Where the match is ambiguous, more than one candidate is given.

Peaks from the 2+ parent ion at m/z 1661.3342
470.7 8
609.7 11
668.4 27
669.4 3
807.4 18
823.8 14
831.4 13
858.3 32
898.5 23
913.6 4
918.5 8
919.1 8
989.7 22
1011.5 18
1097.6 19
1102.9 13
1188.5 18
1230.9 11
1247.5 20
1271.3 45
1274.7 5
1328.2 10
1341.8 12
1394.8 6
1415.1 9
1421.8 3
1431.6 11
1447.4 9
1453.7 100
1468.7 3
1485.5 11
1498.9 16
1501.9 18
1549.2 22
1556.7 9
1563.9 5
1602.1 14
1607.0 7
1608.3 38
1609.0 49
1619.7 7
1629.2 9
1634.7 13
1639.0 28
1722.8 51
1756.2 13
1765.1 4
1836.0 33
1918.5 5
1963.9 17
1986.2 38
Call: DSVNPGVM[Oxidation]VLLGC[Carbamidomethyl]GALSSTC[Carbamidomethyl]GQLASYPLALVR
Confidence: probable, 90%
Other candidates: none close
Calculated monoisotopic mass: 3320.6567 Da | Precursor error: -0.9 ppm | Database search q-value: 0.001 | Source protein: Mitochondrial adenyl nucleotide antiporter SLC25A24 (SLC25A24, Q6NUK1) | Species: Homo sapiens | Residues the ladder does not order: D1-N4, P5-C13, G14-A15, S17-G21, P27-R32
Peak identities: 668.4 -> y6 | 831.4 -> y7 | 898.5 -> b9-NH3 | 918.5 -> y8 | 989.7 -> y9 | 1011.5 -> b10-NH3 | 1102.9 -> y10 | 1230.9 -> y11 | 1341.8 -> b13-NH3 | 1453.7 -> y28++ | 1468.7 -> b15-H2O | 1501.9 -> y29-H2O++ | 1722.8 -> y16 | 1836.0 -> y17 | 1963.9 -> y19

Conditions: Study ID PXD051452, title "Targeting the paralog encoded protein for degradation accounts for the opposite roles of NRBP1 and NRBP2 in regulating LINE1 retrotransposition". Biological source: Homo sapiens. The sample: strain: MCF-7; material: cells; extract: immunoprecipitate, in-gel trypsin digest. The proteins were cleaved with trypsin. Fragments were measured at unit resolution, so match them within 0.5 m/z.